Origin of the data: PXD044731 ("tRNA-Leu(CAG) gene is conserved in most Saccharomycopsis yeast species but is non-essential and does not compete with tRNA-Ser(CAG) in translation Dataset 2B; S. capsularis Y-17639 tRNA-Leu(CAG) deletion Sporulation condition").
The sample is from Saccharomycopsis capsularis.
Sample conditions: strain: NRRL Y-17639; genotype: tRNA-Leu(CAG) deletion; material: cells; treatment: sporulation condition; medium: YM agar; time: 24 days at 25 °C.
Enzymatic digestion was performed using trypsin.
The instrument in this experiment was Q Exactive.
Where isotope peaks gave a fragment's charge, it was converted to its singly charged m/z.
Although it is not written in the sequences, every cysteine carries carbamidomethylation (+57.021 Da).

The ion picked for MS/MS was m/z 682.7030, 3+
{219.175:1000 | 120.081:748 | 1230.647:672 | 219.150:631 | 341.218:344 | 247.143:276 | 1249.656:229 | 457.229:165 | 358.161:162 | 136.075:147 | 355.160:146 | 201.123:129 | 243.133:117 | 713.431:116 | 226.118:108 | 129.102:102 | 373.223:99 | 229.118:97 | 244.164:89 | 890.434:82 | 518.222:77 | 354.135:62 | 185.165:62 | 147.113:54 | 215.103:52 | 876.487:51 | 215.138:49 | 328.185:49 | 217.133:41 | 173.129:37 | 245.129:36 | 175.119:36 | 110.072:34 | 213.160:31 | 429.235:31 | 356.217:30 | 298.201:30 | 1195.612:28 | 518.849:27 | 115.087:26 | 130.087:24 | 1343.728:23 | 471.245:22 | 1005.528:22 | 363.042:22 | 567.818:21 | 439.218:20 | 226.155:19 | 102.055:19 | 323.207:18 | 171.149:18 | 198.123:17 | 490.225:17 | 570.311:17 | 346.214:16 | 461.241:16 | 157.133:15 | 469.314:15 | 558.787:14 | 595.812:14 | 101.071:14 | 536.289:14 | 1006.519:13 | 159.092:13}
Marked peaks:
147.113  y1 +K
244.164  y2 +P
341.218  y3 +P
469.314  y4 +K
713.431  y6 +PF
876.487  y7 +Y
1005.528  y8 +E
1230.647  y10 +PQ
1343.728  y11 +I
247.143  b2 +FV
346.214  b3 +V
461.241  b4 +D
129.102  y1-H2O
130.087  y1-NH3
226.155  y2-H2O
323.207  y3-H2O
558.787  y9-NH3++
219.150  a2
198.123  int(PQ-CO)
201.123  int(DI-CO)
215.103  int(VD)
215.138  int(IE-CO)
217.133  int(PF-CO)
226.118  int(PQ)
229.118  int(DI)
243.133  int(IE)
245.129  int(PF)
328.185  int(VDI)
355.160  int(PQE)
356.217  int(IEI)
358.161  int(DIE)
373.223  int(PFK)
457.229  int(VDIE)
471.245  int(DIEI)
518.222  int(PQEY)
536.289  int(YPFK)
101.071  immonium Q
102.055  immonium E
120.081  immonium F
136.075  immonium Y
Peptide call: FVVDIEIPQEYPFKPPK
ID confidence: 0.99
Competing matches: -
Molecular formula: C100H148N20O26
Matched intensity: 72%
Cleavages seen: 12 of 16
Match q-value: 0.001
Protein match: Ubiquitin-conjugating enzyme E2 1 (DASC09_013040, A0AAV5QH36)
Position in protein: 52-68
Precursor neutral mass: 2045.087 Da